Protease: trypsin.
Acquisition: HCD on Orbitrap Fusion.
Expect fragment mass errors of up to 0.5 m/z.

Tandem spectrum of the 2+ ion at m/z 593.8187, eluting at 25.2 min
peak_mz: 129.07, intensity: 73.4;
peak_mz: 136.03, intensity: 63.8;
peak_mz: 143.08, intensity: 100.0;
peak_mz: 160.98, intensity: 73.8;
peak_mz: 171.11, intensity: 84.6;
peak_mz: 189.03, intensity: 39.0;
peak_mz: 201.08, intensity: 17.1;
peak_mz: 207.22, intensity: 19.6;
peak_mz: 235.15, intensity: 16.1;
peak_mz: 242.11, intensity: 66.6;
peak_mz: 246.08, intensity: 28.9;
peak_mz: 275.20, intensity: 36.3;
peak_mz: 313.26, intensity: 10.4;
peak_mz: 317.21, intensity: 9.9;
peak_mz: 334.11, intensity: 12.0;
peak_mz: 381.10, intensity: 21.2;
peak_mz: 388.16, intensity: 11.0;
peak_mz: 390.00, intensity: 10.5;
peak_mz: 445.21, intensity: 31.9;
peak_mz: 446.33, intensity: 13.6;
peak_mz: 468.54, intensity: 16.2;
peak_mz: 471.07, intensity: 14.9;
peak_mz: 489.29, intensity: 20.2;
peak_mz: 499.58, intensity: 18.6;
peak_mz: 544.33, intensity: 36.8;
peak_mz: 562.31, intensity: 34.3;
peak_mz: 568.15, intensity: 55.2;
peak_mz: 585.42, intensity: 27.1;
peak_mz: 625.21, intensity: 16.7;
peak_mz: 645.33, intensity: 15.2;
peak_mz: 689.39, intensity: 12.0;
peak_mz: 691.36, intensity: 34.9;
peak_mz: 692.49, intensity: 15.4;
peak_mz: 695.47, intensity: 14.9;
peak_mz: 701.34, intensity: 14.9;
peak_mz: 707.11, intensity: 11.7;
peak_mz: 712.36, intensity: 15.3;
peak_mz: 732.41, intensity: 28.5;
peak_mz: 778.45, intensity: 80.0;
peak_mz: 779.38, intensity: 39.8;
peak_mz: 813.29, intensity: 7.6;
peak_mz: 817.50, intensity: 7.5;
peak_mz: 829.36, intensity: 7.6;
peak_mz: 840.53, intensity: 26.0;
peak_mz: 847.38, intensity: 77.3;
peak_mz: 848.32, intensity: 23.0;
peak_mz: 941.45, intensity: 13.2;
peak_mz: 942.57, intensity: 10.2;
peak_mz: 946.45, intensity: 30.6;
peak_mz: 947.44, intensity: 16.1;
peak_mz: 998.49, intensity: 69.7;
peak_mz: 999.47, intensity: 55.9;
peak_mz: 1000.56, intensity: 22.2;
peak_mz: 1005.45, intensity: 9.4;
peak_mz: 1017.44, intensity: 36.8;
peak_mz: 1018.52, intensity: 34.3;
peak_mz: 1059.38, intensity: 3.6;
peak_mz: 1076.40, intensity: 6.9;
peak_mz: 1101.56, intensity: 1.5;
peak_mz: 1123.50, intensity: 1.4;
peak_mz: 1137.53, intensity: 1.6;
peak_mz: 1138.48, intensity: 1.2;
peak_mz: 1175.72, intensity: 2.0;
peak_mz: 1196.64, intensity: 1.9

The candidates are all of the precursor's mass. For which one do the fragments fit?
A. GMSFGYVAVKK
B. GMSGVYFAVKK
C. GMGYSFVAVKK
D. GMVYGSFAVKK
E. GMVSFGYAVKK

GMGYSFVAVKK, choice C.

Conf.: 99%
Peak labels:
129.07  y1-18
136.03  imm(Y)
160.98  a2
171.11  b2-18
189.03  b2
246.08  b3
275.20  y2
381.10  a4
390.00  y7^2+
445.21  y4
544.33  y5
625.21  b6-18
691.36  y6
692.49  y6 13C
778.45  y7
779.38  y7 13C
813.29  b8
941.45  y8
942.57  y8 13C
998.49  y9
999.47  y9 13C